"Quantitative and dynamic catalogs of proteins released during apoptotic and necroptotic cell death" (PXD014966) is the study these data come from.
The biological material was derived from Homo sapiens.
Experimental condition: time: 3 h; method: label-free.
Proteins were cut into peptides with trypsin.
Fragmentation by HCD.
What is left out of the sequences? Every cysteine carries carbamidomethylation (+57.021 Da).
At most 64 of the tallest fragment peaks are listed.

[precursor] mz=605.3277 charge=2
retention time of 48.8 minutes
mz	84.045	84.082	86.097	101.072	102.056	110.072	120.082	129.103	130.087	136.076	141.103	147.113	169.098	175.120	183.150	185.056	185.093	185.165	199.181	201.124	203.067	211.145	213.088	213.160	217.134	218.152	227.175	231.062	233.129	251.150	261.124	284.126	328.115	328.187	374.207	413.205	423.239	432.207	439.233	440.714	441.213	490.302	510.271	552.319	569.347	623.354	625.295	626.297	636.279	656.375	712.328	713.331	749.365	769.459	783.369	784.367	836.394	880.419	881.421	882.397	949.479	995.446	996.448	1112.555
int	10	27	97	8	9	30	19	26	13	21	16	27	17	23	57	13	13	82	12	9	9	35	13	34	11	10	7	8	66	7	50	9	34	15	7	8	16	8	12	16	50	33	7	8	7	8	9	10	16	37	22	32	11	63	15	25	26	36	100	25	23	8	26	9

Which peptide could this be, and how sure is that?
DDPIISTHLAK
Certainty: very high
Alternative assignments: nothing close

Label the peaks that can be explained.
147.113 -> y1 | 218.152 -> y2 | 569.347 -> y5 | 656.375 -> y6 | 769.459 -> y7 | 490.302 -> y9^2+ | 231.062 -> b2 | 328.115 -> b3 | 129.103 -> y1-18 | 130.087 -> y1-17 | 201.124 -> y2-17 | 552.319 -> y5-17 | 203.067 -> a2 | 439.233 -> int ISTH | 84.082 -> imm K-17 | 86.097 -> imm L/I | 110.072 -> imm H
Apparently also in the isolation window: VLDPASSDFTR [z=2] - 175.120 -> y1 | 213.160 -> b2 | 328.187 -> b3 | 423.239 -> y3 | 625.295 -> y5 | 712.328 -> y6 | 783.369 -> y7 | 880.419 -> y8 | 995.446 -> y9